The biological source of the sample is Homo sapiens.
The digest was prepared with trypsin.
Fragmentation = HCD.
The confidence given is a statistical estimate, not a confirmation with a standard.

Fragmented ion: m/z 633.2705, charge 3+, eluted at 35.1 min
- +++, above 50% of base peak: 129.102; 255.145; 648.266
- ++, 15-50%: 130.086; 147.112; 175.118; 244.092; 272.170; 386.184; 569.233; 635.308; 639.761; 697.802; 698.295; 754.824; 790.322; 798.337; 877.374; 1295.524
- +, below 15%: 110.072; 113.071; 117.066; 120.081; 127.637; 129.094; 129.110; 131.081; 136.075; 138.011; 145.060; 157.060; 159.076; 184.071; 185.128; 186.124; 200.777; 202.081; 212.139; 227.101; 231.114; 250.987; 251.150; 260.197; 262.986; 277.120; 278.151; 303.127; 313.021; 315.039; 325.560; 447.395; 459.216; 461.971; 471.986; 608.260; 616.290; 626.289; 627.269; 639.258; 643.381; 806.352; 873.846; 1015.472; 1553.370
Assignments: 147.11 y1+ +K, 278.15 y2+ +M, 626.29 y5+ +NSF, 569.23 y10++, 1295.52 y12+ +GT, 648.27 y12++, 697.80 y13++ +V, 754.82 y14++ +N, 798.34 y15++ +S, 877.37 y17++ +GT, 145.06 b2+ +GS, 202.08 b3+ +G, 303.13 b4+ +T, 129.10 y1-H2O+, 130.09 y1-NH3+, 639.26 y12-H2O++, 184.07 b3-H2O+, 117.07 a2+, 627.27 p-H2O+++, 131.08 internal GT-CO, 159.08 internal GT, 110.07 imm. H, 120.08 imm. F
Call: GSGTSNVGTSGDHDNSFMK
Confidence: very strong
Modified residues: none | Elemental formula: C75H116N24O32S | Calculated monoisotopic mass: 1896.7908 Da | Error: -0.6 ppm | Bond coverage: 10 of 18 | Residues whose order the peaks leave open: G1-S2, G8-T9, S10-D14, N15-F17